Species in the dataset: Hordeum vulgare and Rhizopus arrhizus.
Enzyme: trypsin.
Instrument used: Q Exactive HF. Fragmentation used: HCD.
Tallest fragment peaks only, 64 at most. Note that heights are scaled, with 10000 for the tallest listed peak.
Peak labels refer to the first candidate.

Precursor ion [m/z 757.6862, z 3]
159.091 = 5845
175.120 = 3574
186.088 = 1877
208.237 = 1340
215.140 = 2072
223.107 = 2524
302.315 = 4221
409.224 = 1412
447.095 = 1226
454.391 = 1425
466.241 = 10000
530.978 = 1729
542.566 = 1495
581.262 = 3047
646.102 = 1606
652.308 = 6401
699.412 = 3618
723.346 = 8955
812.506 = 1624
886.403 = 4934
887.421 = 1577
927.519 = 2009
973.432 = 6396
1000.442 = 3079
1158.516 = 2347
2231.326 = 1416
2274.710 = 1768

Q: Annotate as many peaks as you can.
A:
y1: 175.120
y3: 409.224
y4: 466.241
y5: 581.262
y6: 652.308
y7: 723.346
y8: 886.403
y9: 973.432
y11: 1158.516
b2: 215.140
b9: 1000.442
internal-NA: 186.088
imm W: 159.091

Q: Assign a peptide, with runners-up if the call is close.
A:
* LTWGNNANELNASYAADGYAR	almost certain

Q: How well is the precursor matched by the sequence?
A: The m/z should be 757.6857 in theory, so the error is +0.7 ppm.

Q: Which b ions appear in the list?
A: b2 and b9.

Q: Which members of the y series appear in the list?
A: y1, y3, y4, y5, y6, y7, y8, y9 and y11.